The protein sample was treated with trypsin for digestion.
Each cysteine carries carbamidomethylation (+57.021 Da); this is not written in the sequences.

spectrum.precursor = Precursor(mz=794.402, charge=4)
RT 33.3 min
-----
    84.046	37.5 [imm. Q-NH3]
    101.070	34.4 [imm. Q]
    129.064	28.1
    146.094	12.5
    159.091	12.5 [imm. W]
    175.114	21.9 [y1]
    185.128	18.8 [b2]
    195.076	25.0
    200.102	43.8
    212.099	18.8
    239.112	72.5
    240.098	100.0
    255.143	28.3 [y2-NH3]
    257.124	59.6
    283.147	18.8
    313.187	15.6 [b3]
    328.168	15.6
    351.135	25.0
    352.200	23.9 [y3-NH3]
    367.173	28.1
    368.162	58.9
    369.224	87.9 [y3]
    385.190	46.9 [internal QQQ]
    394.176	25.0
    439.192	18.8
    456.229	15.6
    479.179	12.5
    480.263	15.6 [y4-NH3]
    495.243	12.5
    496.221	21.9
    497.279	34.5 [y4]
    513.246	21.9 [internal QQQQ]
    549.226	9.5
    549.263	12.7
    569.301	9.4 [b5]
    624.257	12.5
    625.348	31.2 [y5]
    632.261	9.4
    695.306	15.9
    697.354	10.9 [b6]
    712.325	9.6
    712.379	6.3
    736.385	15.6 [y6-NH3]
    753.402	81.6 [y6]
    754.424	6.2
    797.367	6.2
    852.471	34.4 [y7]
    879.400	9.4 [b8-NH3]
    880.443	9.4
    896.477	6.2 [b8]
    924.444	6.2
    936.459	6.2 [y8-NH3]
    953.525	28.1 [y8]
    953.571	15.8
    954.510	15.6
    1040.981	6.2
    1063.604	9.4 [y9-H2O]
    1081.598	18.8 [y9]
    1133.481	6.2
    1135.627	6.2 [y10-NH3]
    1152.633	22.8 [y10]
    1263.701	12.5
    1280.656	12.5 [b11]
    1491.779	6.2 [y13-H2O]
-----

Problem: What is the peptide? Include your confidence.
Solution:
1) LAQQQQQAQQQQWAQTQAQTVQQQPPR (99%)

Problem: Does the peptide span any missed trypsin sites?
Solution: None were missed.